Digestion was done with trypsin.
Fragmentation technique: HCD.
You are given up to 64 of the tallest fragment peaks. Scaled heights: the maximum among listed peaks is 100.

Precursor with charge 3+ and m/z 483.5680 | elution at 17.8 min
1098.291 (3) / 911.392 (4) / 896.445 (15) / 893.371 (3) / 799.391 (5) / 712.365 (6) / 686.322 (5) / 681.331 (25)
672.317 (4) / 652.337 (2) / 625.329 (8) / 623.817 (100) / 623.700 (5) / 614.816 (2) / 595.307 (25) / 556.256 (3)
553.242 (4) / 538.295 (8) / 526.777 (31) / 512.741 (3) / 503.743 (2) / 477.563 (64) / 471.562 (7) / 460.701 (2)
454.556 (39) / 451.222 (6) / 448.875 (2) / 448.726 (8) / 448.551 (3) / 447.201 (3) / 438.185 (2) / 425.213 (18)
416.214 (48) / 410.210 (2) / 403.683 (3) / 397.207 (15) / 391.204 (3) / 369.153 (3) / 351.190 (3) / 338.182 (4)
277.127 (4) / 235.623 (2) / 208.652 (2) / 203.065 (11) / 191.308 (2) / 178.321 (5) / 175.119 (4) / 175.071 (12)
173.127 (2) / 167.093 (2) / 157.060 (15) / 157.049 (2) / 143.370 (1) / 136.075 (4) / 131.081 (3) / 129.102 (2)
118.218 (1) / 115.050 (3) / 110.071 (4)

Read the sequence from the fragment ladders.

Precursor at m/z 483.5680 and 3+, hence neutral mass 1447.682 Da.

y ions, from the C-terminus, starting at water plus a proton (19.018):
y1 175.119: +156.101 = R
y2 338.182: +163.063 = Y
y3 425.213: +87.031 = S
y4 538.295: +113.082 = L/I
y5 625.329: +87.034 = S
y6 712.365: +87.036 = S
y7 799.391: +87.026 = S
y8 896.445: +97.054 = P
Step from the final y ion to the whole peptide (MH+): 552.24 = a stretch of undetermined residues

From a start of one proton (1.007), the b ions read from the N-terminal end:
b2 203.065: +202.058 = a gap that fits A + M, or D + S (order open)
b? 553.242: +350.177 = a stretch of undetermined residues
b? 911.392: +358.150 = a stretch of undetermined residues

So far the sequence reads {202.058}{350.177}PSSSLSYR, with masses in place of the unread parts. I and L are not distinguished.

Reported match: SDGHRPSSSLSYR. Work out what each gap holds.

202.058: SD, 202.059 by calculation
350.177: GHR, 350.181 by calculation
Total: 1447.680 Da calculated, 1447.682 Da from the precursor.

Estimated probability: 0.99
Identified fragments: H immonium (110.071) | Y immonium (136.075) | a2 (175.071) | y1 (175.119) | b2 (203.065) | b5++ (277.127) | y2 (338.182) | internal GHR (351.190) | y10+++ (397.207) | b8-H2O++ (403.683) | y11+++ (416.214) | y3 (425.213) | b9-H2O++ (447.201) | y8++ (448.726) | y12+++ (454.556) | p-H2O+++ (477.563) | b10-H2O++ (503.743) | b10++ (512.741) | y9++ (526.777) | y4 (538.295) | b5 (553.242) | b11++ (556.256) | y10++ (595.307) | y11-H2O++ (614.816) | y11++ (623.817) | y5 (625.329) | y12-H2O++ (672.317) | y12++ (681.331) | y6 (712.365) | y7 (799.391) | y8 (896.445) | b9 (911.392)